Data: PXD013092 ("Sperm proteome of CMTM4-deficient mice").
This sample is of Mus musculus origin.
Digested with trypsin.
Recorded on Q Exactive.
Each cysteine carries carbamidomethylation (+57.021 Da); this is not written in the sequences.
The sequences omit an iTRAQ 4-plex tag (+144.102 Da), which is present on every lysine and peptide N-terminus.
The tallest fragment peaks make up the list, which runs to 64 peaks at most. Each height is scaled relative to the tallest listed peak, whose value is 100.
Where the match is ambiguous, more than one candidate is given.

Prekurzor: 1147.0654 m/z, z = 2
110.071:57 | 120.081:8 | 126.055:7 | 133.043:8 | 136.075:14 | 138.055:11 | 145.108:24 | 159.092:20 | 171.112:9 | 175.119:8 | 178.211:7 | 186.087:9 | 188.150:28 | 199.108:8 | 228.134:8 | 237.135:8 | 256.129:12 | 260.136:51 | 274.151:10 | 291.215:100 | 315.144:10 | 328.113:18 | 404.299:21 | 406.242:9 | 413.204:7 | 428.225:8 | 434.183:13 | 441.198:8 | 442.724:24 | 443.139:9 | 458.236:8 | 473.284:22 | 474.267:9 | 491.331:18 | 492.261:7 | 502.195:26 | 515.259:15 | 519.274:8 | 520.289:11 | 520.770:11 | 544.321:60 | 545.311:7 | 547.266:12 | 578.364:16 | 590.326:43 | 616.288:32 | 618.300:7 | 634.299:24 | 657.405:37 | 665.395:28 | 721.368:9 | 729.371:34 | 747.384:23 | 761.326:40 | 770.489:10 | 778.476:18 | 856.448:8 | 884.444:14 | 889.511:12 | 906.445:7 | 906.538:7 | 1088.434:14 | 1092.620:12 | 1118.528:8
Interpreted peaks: 291.215 y1, 260.136 b1, 761.326 b6, 665.395 y5, 502.195 int(PTGMD), 145.108 tag ion, 404.299 y2, 159.092 immonium W, 778.476 y6, 328.113 int(DPD), 491.331 y3, 578.364 y4, 515.259 b4, 1088.434 b9, 1092.620 y8, 889.511 y7-17, 256.129 int(PTG), 443.139 int(DPDD), 458.236 b3, 441.198 int(PDDI), 906.538 y7
Plausible peptides: {"DPTGMDPDDIWQLSSSLK": 0.99}
Mods: only the fixed ones
Explained intensity: 42%
From protein: Signal peptidase complex subunit 2 (Spcs2, Q9CYN2)
Neutral mass: 2292.116 Da